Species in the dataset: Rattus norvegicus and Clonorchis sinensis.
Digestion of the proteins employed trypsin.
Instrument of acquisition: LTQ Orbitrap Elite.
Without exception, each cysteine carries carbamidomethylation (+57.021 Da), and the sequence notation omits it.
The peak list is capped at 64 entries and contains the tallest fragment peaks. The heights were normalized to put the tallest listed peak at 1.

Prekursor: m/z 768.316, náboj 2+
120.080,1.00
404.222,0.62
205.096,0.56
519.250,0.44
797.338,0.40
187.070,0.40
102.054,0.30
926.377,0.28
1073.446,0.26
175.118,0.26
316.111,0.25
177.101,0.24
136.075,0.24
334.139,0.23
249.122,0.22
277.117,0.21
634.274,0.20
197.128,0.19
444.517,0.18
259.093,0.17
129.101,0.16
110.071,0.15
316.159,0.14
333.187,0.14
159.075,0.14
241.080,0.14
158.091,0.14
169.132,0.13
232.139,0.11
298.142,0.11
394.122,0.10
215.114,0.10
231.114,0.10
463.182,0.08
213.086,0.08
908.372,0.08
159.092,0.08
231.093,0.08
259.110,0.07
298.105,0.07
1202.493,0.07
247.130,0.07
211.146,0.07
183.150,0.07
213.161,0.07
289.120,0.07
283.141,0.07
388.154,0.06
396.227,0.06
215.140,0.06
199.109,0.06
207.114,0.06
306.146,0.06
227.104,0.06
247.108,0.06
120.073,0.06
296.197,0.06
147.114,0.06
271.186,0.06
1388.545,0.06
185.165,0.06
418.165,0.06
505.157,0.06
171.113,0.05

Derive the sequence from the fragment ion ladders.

Neutral precursor mass: 1534.617 Da, from m/z 768.316 at charge 2+.

The y ions, taken from the C-terminus, build up from water plus a proton (19.018):
y1 175.118: +156.100 = R
y2 232.139: +57.021 = G
y3 333.187: +101.048 = T
y4 404.222: +71.035 = A
y5 519.250: +115.028 = D
y6 634.274: +115.024 = D
y7 797.338: +163.064 = Y
y8 926.377: +129.039 = E
y9 1073.446: +147.069 = F
y10 1202.493: +129.047 = E
y12 1388.545: +186.052 = a gap (could be A + D, or E + G, in either order)
From: last y ion; to: whole peptide (MH+); difference: 147.08 = F

In the b series, reading runs from the N-terminus and begins at a proton (1.007):
b2 205.096: +204.089 = a gap (could be F + G, in either order)
b3 334.139: +129.043 = E
b4 463.182: +129.043 = E

Joining the ladders at b 205.096 and y 1388.545: 57.01 = G

Peptide match FGEEFEYDDATGR; calc. mass 1534.621 Da.

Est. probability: 0.99
Interpreted peaks:
imm(E): 102.054
imm(F): 120.080
imm(Y): 136.075
y1-17: 158.091
internal TG: 159.075
y1: 175.118
a2: 177.101
internal GE: 187.070
b2: 205.096
y2-17: 215.114
y2: 232.139
internal EE-18: 241.080
internal EF-28: 249.122
internal EE: 259.093
internal EF: 277.117
a3: 306.146
internal GEE: 316.111
y3-17: 316.159
y3: 333.187
b3: 334.139
internal YDD: 394.122
y4: 404.222
b4: 463.182
y5: 519.250
y6: 634.274
y7: 797.338
y8-18: 908.372
y8: 926.377
y9: 1073.446
y10: 1202.493
y12: 1388.545